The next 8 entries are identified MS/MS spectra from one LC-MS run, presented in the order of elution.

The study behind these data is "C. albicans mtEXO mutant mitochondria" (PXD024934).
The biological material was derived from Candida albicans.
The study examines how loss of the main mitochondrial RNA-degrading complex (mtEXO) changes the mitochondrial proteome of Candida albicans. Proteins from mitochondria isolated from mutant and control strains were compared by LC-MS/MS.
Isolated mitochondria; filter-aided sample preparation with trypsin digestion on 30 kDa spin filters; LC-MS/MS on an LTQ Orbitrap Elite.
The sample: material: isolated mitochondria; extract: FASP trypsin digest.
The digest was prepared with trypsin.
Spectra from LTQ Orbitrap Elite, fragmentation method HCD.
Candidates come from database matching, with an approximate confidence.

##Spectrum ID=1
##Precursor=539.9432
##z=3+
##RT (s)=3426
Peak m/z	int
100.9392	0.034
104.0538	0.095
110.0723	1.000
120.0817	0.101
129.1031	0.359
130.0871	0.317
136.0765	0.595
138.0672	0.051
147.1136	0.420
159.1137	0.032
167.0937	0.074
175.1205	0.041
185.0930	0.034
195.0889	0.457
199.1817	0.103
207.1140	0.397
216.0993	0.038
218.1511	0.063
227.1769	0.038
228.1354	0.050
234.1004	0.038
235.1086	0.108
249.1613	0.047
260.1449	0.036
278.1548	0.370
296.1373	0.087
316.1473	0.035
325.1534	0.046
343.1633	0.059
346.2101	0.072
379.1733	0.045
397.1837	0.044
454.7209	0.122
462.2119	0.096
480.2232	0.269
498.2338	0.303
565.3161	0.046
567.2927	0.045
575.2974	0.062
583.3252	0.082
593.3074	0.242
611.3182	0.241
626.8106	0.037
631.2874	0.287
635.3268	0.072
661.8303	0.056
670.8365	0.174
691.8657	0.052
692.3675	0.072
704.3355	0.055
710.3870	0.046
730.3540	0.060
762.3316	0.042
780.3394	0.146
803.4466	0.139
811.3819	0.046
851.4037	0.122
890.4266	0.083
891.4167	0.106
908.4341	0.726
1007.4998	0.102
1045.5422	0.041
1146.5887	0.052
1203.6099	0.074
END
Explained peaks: 147.1136 [y1 +K]; 278.1548 [y2 +M]; 811.3819 [y6]; 908.4341 [y7 +P]; 454.7209 [y7++]; 1007.4998 [y8 +V]; 195.0889 [b2 +HG]; 296.1373 [b3 +T]; 397.1837 [b4 +T]; 498.2338 [b5 +T]; 611.3182 [b6 +I]; 710.3870 [b7 +V]; 670.8365 [b12++]; 129.1031 [y1-H2O]; 130.0871 [y1-NH3]; 260.1449 [y2-H2O]; 890.4266 [y7-H2O]; 379.1733 [b4-H2O]; 480.2232 [b5-H2O]; 593.3074 [b6-H2O]; 661.8303 [b12-H2O++]; 167.0937 [a2]; 583.3252 [a6]; 631.2874 [PFRDD internal]; 762.3316 [PFRDDM internal]; 104.0538 [imm. M]; 110.0723 [imm. H]; 120.0817 [imm. F]
Candidates:
* HGTTTIVPFRDDMK | 0.99

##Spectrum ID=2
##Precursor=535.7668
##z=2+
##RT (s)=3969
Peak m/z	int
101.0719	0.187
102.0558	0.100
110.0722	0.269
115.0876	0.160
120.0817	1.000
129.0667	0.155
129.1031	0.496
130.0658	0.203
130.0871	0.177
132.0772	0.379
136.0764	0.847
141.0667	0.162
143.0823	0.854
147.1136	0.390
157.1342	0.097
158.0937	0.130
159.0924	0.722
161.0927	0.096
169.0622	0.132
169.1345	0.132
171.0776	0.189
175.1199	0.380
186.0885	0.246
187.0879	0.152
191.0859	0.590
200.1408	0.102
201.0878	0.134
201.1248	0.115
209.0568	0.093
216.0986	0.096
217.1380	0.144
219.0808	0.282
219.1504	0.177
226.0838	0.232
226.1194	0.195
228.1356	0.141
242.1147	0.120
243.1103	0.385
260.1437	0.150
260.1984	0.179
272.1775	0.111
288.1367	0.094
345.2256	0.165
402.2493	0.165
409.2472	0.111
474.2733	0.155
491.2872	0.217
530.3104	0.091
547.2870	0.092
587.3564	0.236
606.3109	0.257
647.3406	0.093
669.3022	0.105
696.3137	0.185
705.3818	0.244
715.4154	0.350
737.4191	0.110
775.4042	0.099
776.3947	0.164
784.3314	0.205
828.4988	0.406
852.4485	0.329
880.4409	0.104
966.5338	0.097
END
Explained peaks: 147.1136 [y1 +K]; 260.1984 [y2 +L]; 491.2872 [y5 +SGS]; 606.3109 [y6 +D]; 705.3818 [y7 +V]; 852.4485 [y8 +F]; 219.0808 [b2 +SM]; 129.1031 [y1-H2O]; 130.0871 [y1-NH3]; 191.0859 [a2]; 120.0817 [imm. F]
Candidates:
* SMFVDSGSLK | 0.99
Another precursor seems to contribute: NQLQIEGLR [z=2] - 175.1199 [y1]; 243.1103 [b2]; 345.2256 [y3]; 474.2733 [y4]; 587.3564 [y5]; 715.4154 [y6]; 828.4988 [y7]

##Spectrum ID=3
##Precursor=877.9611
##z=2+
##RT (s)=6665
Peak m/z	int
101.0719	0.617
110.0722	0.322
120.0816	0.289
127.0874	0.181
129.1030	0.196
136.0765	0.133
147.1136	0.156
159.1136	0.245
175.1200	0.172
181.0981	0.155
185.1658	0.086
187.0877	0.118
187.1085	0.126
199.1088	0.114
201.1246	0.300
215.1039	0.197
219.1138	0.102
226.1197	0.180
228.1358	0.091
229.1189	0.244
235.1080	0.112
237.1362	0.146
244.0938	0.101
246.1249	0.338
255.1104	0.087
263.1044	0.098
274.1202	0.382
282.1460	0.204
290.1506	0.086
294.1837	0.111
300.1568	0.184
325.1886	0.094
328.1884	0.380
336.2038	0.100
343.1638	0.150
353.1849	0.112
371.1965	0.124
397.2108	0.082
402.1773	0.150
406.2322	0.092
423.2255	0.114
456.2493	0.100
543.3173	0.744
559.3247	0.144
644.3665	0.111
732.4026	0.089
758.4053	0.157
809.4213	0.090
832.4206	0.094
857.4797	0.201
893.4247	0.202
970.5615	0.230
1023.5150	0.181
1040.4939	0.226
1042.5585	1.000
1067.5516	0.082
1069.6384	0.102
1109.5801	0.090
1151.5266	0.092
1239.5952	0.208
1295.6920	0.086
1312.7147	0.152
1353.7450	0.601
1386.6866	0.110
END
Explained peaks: 175.1200 [y1 +R]; 559.3247 [y5]; 832.4206 [y8 +ASD]; 1042.5585 [y10 +PI]; 1353.7450 [y13 +PTI]; 274.1202 [b2 +SW]; 402.1773 [b3 +Q]; 732.4026 [y14-H2O++]; 246.1249 [a2]; 101.0719 [imm. Q]
Candidates:
* SWQPTIPIASDAELAR | 0.90
Another precursor seems to contribute: VDLINEVIVNTPPTTK [z=2] - 147.1136 [y1]; 215.1039 [b2]; 328.1884 [b3]; 543.3173 [y5]; 644.3665 [y6]; 758.4053 [y7]; 857.4797 [y8]; 970.5615 [y9]; 1069.6384 [y10]; 1312.7147 [y12]

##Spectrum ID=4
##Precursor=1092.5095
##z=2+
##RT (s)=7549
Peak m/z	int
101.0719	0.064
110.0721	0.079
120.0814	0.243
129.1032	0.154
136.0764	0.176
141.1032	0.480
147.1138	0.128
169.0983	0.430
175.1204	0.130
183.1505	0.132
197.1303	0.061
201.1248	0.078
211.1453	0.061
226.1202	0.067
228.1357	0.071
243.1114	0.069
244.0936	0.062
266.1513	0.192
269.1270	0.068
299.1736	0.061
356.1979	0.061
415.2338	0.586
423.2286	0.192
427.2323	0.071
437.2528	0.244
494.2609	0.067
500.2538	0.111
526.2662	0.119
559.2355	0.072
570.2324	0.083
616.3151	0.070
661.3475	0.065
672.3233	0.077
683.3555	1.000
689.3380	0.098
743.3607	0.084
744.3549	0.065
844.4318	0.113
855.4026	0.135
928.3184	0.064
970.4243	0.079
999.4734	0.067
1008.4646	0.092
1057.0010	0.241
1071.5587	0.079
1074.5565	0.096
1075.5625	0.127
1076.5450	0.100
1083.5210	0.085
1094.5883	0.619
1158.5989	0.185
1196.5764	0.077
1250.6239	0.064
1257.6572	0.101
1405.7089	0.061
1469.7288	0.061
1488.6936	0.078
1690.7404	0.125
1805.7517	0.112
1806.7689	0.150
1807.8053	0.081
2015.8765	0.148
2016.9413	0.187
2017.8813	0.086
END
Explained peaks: 147.1138 [y1 +K]; 415.2338 [y4 +PGN]; 844.4318 [y8]; 1071.5587 [y11 +GGI]; 1158.5989 [y12 +S]; 1257.6572 [y13 +V]; 129.1032 [y1-H2O]; 526.2662 [y5-NH3]; 1083.5210 [prec-H2O++]; 101.0719 [imm. Q]; 120.0814 [imm. F]; 136.0764 [imm. Y]
Candidates:
* NGDSDQYFVSGGIAMVQPGNK | 0.90

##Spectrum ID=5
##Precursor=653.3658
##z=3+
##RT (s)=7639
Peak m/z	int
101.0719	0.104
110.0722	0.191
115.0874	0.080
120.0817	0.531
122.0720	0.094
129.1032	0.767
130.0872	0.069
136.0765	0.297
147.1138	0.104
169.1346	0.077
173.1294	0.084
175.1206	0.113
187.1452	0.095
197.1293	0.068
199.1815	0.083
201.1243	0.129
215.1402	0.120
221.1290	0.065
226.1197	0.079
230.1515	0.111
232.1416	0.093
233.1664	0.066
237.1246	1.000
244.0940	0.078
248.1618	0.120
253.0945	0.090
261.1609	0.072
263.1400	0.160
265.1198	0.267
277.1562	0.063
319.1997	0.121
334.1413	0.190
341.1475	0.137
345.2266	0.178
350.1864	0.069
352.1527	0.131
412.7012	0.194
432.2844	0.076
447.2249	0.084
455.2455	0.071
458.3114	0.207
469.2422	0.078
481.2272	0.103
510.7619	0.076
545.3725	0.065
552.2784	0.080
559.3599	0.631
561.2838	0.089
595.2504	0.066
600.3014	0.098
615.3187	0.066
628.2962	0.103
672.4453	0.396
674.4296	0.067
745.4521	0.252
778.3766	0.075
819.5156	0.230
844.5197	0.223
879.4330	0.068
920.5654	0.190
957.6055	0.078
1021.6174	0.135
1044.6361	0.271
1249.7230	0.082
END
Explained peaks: 175.1206 [y1 +R]; 232.1416 [y2 +G]; 345.2266 [y3 +I]; 458.3114 [y4 +L]; 559.3599 [y5 +T]; 672.4453 [y6 +L]; 819.5156 [y7 +F]; 920.5654 [y8 +T]; 1021.6174 [y9 +T]; 1249.7230 [y11 +DL]; 230.1515 [b2 +TK]; 237.1246 [b4++ +EN]; 412.7012 [b7++ +VHD]; 469.2422 [b8++ +L]; 510.7619 [b9-H2O++]; 561.2838 [b10-H2O++]; 187.1452 [LT-CO internal]; 197.1293 [LT-H2O internal]; 215.1402 [LT internal]; 233.1664 [FL-CO internal]; 244.0940 [EN internal]; 253.0945 [HD internal]; 261.1609 [FL internal]; 110.0722 [imm. H]; 120.0817 [imm. F]
Candidates:
* TKENVHDLTTFLTLIGR | 0.98

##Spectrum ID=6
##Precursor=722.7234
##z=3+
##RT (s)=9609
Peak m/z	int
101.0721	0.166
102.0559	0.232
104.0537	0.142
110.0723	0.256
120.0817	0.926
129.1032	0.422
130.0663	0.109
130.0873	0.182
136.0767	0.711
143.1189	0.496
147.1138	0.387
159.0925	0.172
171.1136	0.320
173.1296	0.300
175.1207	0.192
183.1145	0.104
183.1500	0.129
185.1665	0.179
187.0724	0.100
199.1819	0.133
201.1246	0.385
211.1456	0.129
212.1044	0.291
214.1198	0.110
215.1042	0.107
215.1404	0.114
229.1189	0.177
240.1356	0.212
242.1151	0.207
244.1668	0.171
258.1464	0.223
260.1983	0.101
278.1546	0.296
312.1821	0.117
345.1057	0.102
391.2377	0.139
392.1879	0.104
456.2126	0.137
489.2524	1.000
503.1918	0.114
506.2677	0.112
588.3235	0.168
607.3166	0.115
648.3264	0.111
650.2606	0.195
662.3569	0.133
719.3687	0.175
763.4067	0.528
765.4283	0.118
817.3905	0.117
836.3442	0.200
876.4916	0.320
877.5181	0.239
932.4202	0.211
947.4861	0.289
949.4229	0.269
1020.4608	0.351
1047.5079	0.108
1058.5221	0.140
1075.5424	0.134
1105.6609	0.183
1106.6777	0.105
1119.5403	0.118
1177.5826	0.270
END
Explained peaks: 147.1138 [y1 +K]; 278.1546 [y2 +M]; 391.2377 [y3 +I]; 506.2677 [y4 +D]; 607.3166 [y5 +T]; 763.4067 [b7]; 876.4916 [b8 +I]; 1177.5826 [b11 +GED]; 129.1032 [y1-H2O]; 130.0873 [y1-NH3]; 102.0559 [imm. E]; 104.0537 [imm. M]; 120.0817 [imm. F]
Candidates:
* KITGFTDIGEDILGVTDIMK | 0.90
Another precursor seems to contribute: GISIQGEVGVDFPK [z=2] - 171.1136 [b2]; 244.1668 [y2]; 258.1464 [b3]; 662.3569 [y6]; 947.4861 [y9]; 1075.5424 [y10]

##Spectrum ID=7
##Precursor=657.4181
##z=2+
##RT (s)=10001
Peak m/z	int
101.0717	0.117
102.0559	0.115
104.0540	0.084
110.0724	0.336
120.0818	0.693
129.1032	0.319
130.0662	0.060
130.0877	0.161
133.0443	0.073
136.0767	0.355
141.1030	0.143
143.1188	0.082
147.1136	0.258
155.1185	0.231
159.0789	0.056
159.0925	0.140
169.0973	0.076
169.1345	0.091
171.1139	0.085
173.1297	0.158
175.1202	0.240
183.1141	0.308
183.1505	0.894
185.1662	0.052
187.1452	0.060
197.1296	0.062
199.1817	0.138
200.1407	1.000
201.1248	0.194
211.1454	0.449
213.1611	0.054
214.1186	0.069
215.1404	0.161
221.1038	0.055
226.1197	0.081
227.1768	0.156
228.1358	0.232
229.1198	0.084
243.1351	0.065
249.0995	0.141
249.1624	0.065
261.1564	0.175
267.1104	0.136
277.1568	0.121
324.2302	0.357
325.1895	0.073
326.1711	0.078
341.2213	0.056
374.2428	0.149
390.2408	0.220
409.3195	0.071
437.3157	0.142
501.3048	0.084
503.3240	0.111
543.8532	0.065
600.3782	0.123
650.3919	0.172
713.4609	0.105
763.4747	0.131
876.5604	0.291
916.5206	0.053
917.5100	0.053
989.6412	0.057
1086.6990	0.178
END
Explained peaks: 147.1136 [y1 +K]; 261.1564 [y2 +N]; 374.2428 [y3 +L]; 650.3919 [y5 +YL]; 763.4747 [y6 +I]; 876.5604 [y7 +L]; 989.6412 [y8 +I]; 1086.6990 [y9 +P]; 543.8532 [y9++]; 228.1358 [b2 +NL]; 325.1895 [b3 +P]; 129.1032 [y1-H2O]; 130.0877 [y1-NH3]; 200.1407 [a2]; 324.2302 [LPI internal]; 341.2213 [LLN internal]; 390.2408 [LIY internal]; 437.3157 [LPIL internal]; 503.3240 [ILIY internal]; 600.3782 [PILIY internal]; 713.4609 [PILIYL internal]; 136.0767 [imm. Y]
Candidates:
* NLPILIYLLNK | 0.99

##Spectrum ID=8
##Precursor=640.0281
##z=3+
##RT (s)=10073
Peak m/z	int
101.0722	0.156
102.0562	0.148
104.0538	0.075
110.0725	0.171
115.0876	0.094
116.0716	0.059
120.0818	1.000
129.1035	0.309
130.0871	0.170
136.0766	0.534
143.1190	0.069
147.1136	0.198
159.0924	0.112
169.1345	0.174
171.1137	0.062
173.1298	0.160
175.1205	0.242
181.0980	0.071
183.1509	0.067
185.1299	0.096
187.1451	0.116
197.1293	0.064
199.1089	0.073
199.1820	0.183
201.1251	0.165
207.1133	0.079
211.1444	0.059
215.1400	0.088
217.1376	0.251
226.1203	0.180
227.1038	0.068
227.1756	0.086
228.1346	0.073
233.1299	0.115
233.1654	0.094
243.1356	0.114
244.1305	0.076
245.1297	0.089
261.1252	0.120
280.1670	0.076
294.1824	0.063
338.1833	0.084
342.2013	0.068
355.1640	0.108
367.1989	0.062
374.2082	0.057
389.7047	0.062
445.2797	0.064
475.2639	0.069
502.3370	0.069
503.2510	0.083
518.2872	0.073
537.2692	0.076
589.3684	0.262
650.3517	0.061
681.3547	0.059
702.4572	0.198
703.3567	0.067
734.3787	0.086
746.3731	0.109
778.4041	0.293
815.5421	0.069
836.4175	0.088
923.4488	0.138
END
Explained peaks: 147.1136 [y1 +K]; 518.2872 [y4 +LEE]; 681.3547 [y5 +Y]; 778.4041 [y6 +P]; 389.7047 [y6++]; 227.1756 [b2 +LL]; 342.2013 [b3 +D]; 129.1035 [y1-H2O]; 130.0871 [y1-NH3]; 199.1820 [a2]; 374.2082 [LPY internal]; 503.2510 [PYLE internal]; 102.0562 [imm. E]; 120.0818 [imm. F]; 136.0766 [imm. Y]
Candidates:
* LLDINTPFILPYLEEK | 0.90
Another precursor seems to contribute: DKYPELPQELLSTLLR [z=3] - 175.1205 [y1]; 244.1305 [b2]; 502.3370 [y4]; 589.3684 [y5]; 702.4572 [y6]; 746.3731 [b6]; 815.5421 [y7]